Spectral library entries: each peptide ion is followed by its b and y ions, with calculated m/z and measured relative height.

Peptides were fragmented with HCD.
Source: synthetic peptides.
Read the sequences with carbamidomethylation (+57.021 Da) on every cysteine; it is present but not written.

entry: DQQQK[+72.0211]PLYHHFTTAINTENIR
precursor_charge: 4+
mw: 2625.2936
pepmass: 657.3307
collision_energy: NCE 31
Mass	RelativeIntensity	label
175.119	2666	y1+
244.093	4108	b2+
288.203	876	y2+
316.672	85	y5++
372.151	774	b3+
402.246	9999	y3+
465.754	475	y8++
500.210	789	b4+
531.289	4226	y4+
605.796	1106	b9++
632.336	5107	y5+
640.336	2298	y11++
699.345	1033	b17+++
700.326	2666	b5+
746.379	8915	y6+
752.390	722	y18+++
777.395	314	y13++
795.077	485	y19+++
797.379	1266	b6+
798.384	1196	b12++
848.908	617	b13++
859.463	571	y7+
884.426	1429	b14++
940.968	333	b15++
963.995	1029	y16++
997.990	174	b16++
1031.548	410	y9+
1279.664	455	y11+
1416.723	173	y12+

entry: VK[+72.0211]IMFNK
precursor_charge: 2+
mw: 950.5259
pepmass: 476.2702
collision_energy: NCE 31
Mass	RelativeIntensity	label
147.113	3740	y1+
261.156	3906	y2+
300.192	9960	b2+
326.678	129	y5++
408.224	3393	y3+
413.276	2544	b3+
426.736	1484	y6++
539.265	3640	y4+
544.316	980	b4+
652.349	9999	y5+
691.385	176	b5+
852.465	4148	y6+

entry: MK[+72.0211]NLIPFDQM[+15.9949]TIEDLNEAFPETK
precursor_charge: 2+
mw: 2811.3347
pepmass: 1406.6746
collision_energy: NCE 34
Mass	RelativeIntensity	label
147.113	713	y1+
248.160	2267	y2+
332.164	5400	b2+
446.207	9999	b3+
474.256	5239	y4+
559.291	3506	b4+
621.324	660	y5+
692.361	467	y6+
821.404	722	y7+
1048.531	575	y9+

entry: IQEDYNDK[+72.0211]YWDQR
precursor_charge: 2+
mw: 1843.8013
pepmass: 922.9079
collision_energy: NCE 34
Mass	RelativeIntensity	label
175.119	9999	y1+
242.150	4326	b2+
303.178	7724	y2+
371.193	630	b3+
418.204	965	y3+
604.284	2578	y4+
767.347	1528	y5+
967.463	3095	y6+
1082.490	1045	y7+
1196.533	1215	y8+
1359.596	758	y9+
1474.623	2224	y10+
1603.666	2143	y11+

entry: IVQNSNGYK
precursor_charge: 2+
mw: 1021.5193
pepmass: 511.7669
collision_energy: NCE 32
Mass	RelativeIntensity	label
147.113	1515	y1+
213.160	5053	b2+
310.176	763	y2+
341.218	253	b3+
367.198	958	y3+
455.225	567	y8++
481.241	1120	y4+
568.273	1240	y5+
682.315	4162	y6+
810.374	9999	y7+
909.442	3774	y8+

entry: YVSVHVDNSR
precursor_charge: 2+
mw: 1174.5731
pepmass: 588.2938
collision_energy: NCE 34
Mass	RelativeIntensity	label
175.119	2737	y1+
262.151	459	y2+
263.139	3200	b2+
350.171	2009	b3+
364.178	9242	y6++
376.194	3242	y3+
413.712	940	y7++
457.228	3379	y8++
457.722	2286	b8++
491.221	2998	y4+
506.762	1243	y9++
586.298	773	b5+
590.289	6620	y5+
727.348	8998	y6+
826.417	1810	y7+
913.449	9999	y8+
914.437	5624	b8+

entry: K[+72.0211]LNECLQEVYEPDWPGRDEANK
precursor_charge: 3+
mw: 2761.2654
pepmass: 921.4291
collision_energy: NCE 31
Mass	RelativeIntensity	label
147.113	7079	y1+
261.156	3293	y2+
314.207	5737	b2+
332.193	2252	y3+
428.250	4360	b3+
443.723	1871	y8++
461.235	2502	y4+
536.762	7709	y9++
557.293	6684	b4+
576.262	909	y5+
593.792	289	b9++
642.802	6445	y11++
707.323	1333	y12++
739.845	742	b11++
788.855	2700	y13++
838.389	1488	y14++
845.885	449	b13++
886.438	7138	y8+
902.910	217	y15++
938.925	505	b14++
958.466	472	b7+
966.940	300	y16++
987.451	755	b15++
1015.962	688	b16++
1023.482	525	y17++
1072.517	3669	y9+
1168.018	357	y19++
1187.544	2108	y10+
1216.047	2108	b19++
1284.597	9999	y11+
1413.639	968	y12+
1576.703	2347	y13+
1675.771	959	y14+
1804.814	729	y15+
1973.895	161	b15+